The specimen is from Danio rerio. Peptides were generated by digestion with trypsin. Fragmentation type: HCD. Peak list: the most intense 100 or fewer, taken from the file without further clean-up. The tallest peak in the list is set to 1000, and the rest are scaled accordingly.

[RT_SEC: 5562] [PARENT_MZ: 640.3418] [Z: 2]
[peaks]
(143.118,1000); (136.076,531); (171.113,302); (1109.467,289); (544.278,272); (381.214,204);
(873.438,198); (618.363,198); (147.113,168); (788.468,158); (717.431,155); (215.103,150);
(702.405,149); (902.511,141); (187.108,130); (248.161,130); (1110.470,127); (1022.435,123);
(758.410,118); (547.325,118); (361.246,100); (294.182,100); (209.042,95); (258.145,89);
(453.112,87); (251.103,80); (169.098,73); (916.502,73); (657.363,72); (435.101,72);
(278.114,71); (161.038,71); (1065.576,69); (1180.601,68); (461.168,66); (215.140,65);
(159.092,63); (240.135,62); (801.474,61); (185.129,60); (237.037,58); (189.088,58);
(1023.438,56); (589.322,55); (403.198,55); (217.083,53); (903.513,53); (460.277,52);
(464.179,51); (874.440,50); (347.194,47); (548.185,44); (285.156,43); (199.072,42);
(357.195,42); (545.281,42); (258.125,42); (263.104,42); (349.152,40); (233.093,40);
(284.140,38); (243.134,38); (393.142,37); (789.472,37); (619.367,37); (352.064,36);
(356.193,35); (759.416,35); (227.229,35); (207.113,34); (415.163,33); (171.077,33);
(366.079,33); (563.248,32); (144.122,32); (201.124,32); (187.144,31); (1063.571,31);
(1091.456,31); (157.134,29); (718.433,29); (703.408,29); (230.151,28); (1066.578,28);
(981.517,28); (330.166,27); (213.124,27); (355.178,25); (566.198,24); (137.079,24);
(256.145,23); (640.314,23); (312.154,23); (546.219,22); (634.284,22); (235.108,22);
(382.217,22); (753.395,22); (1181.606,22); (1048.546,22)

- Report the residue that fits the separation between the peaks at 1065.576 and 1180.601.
  They sit 115.025 apart, and that matches aspartate (D) (residue mass 115.027).

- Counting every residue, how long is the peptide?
  Peptide length = 11 residues.

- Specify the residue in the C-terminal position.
  Lysine (K).

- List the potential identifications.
  1. VDYNAVAWLTK: 99%

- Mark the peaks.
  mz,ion
136.076,imm(Y)
137.079,imm(Y) isotope
147.113,y1
159.092,imm(W)
187.108,a2
215.103,b2
230.151,y2-H2O
248.161,y2
285.156,internal NAV
349.152,internal YNA
356.193,internal NAVA
357.195,internal VAW
361.246,y3
393.142,internal DYN
464.179,internal DYNA
546.219,b5-NH3
547.325,y4
563.248,b5
618.363,y5
619.367,y5 isotope
717.431,y6
718.433,y6 isotope
788.468,y7
789.472,y7 isotope
902.511,y8
903.513,y8 isotope
1048.546,y9-NH3
1065.576,y9
1066.578,y9 isotope
1180.601,y10
1181.606,y10 isotope